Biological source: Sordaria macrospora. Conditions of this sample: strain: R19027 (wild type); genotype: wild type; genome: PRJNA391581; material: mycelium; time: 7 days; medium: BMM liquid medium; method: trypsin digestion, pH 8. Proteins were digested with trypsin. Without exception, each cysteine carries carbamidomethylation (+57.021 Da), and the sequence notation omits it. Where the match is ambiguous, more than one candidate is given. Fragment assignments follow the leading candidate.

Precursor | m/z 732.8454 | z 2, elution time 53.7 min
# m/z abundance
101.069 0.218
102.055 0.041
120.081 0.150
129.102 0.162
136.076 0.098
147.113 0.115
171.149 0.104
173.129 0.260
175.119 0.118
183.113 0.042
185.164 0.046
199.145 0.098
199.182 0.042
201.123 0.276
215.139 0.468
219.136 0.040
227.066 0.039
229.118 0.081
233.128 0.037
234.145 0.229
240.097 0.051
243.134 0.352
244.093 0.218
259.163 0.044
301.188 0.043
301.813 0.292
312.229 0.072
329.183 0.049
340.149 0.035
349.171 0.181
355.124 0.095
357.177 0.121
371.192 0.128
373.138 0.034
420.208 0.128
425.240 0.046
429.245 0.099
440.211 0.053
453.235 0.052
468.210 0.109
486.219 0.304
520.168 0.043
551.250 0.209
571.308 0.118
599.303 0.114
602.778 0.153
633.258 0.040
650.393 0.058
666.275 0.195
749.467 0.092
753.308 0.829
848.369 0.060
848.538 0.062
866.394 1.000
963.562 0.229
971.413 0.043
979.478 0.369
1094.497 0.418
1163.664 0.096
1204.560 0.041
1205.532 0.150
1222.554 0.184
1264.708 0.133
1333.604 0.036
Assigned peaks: y8 (866.394), y7 (753.308), a2 (215.139), y10 (1094.497), y9 (979.478), b2 (243.134), b4 (486.219), LS internal (201.123), LS-CO internal (173.129), y2 (234.145), QD internal (244.093), imm(Q) (101.069), y5 (551.250), y6 (666.275), y11 (1222.554), y3 (349.171), y1-H2O (129.102), y11-H2O 2+ (602.778), y11-NH3 (1205.532), b3 (371.192), y4 (420.208), QDI internal (357.177), a5 (571.308), y1 (147.113), b5 (599.303), b4-H2O (468.210), EQD-H2O internal (355.124), DI internal (229.118), LS-H2O internal (183.113), imm(E) (102.055), y11-H2O (1204.560), y12-H2O (1333.604), EQD internal (373.138)
Leading candidate: LEQDILSDMADSK (99%)
Mods: none
Elemental formula: C60H101N15O25S
Matched intensity: 75%
Bonds covered: 11 of 12
Protein match: Mannose-1-phosphate guanyltransferase (SMACR_06963, A0A8S8ZJ48)
Protein positions: 261-273